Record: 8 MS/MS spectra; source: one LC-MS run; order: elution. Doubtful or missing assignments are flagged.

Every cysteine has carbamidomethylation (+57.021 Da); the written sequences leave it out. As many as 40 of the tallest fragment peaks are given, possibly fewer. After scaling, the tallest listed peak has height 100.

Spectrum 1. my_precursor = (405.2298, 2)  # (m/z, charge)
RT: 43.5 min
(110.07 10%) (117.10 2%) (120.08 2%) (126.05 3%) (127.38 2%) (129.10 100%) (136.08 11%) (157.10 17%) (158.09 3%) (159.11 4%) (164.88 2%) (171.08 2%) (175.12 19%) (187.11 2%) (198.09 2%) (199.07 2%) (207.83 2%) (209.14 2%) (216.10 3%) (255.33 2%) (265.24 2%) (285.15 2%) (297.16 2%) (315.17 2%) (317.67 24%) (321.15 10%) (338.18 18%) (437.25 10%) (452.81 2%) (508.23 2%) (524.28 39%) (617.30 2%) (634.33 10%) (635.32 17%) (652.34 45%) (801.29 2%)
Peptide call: VSVSVYR - probable, 85%
Error: +0.9 ppm; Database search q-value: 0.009; Neutral mass: 808.445 Da
Annotated peaks:
136.08,imm Y
158.09,y1-NH3
159.11,a2
175.12,y1
187.11,b2
321.15,y2-NH3
338.18,y2
437.25,y3
524.28,y4

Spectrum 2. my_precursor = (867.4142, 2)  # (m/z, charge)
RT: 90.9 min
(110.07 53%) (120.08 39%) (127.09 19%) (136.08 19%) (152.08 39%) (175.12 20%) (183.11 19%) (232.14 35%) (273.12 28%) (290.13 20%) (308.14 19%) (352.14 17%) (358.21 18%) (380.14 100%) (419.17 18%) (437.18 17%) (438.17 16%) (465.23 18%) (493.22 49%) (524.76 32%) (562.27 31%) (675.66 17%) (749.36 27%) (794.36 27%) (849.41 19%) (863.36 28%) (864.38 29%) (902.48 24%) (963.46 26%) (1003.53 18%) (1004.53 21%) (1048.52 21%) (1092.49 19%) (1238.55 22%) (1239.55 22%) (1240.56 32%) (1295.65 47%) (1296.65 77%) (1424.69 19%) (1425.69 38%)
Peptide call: none found
Neutral mass: 1732.814 Da

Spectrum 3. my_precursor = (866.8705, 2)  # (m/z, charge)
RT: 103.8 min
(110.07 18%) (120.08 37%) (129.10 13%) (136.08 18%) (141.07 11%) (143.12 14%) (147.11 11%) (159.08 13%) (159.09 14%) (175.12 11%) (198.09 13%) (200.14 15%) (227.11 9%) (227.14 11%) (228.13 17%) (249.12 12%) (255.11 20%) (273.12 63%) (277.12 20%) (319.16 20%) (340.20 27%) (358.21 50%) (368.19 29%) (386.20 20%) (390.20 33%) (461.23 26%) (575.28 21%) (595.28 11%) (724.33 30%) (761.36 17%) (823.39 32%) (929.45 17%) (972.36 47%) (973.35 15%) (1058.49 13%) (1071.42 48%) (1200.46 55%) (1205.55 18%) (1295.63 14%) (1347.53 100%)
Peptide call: unassigned
Neutral mass: 1731.726 Da

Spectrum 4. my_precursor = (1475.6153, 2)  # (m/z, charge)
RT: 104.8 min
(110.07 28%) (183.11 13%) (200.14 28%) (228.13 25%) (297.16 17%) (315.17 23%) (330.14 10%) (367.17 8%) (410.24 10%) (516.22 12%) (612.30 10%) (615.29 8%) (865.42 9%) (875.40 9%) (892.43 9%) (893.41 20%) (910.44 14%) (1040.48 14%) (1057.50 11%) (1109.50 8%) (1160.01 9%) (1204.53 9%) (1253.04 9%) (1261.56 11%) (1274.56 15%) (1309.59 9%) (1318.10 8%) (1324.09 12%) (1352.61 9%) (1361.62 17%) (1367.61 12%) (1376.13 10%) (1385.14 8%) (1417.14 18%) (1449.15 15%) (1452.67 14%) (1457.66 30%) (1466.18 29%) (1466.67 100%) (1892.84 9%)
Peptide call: unassigned
Neutral mass: 2949.216 Da

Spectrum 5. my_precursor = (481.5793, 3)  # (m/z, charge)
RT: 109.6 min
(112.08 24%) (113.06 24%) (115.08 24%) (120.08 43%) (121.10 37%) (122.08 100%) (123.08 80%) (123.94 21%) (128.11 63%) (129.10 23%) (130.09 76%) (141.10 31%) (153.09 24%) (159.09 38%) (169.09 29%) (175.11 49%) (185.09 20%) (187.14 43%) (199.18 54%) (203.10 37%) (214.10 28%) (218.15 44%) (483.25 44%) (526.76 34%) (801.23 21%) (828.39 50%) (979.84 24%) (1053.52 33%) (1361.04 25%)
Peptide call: no peptide assigned
Neutral mass: 1441.716 Da

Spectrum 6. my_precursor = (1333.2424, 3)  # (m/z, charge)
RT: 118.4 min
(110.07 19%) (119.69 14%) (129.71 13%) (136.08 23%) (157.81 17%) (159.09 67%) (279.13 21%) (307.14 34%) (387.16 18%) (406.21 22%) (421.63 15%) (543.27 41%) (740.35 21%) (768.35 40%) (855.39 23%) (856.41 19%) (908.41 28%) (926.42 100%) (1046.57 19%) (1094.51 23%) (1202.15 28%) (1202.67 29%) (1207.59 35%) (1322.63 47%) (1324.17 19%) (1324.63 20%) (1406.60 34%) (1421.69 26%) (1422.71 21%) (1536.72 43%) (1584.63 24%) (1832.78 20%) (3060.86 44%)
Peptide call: [-17.0265]-QQFPFHSAPALDVDWQSNNTFASCSTDM[+15.9949]CIHVCK - probable, 90%
Error: +2.2 ppm; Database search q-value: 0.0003; Neutral mass: 3996.705 Da
Annotated peaks:
110.07,imm H
159.09,imm W
307.14,y2
387.16,b3
406.21,y3
543.27,y4
740.35,a6
768.35,b6
855.39,b7
908.41,b8-H2O
926.42,b8
1094.51,b10
1207.59,b11
1322.63,b12
1421.69,b13
1536.72,b14
1584.63,y13

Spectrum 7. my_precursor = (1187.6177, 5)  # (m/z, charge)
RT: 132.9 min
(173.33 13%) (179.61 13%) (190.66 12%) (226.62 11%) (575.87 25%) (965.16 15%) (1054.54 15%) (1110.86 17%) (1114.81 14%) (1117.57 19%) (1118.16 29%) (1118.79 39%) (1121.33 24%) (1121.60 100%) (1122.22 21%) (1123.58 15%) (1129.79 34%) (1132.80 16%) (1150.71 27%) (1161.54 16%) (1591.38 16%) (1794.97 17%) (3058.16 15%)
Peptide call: none found
Neutral mass: 5933.052 Da

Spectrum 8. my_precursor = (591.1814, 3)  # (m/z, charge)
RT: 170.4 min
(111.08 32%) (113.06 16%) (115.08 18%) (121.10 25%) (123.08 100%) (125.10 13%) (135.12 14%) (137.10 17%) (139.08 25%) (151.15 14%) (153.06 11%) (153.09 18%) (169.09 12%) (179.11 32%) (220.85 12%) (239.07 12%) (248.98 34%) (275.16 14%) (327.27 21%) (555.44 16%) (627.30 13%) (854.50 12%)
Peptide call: no reliable match
Neutral mass: 1770.522 Da

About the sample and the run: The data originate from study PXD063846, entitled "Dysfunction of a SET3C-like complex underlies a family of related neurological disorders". Organism(s): Mus musculus. Sample conditions: strain: Flp-In T-REx 293; material: cells; genotype: TBLR1 knockout; treatment: bait: wild-type TBLR1-mCherry. Proteolytic enzyme: trypsin. Fragmented using HCD.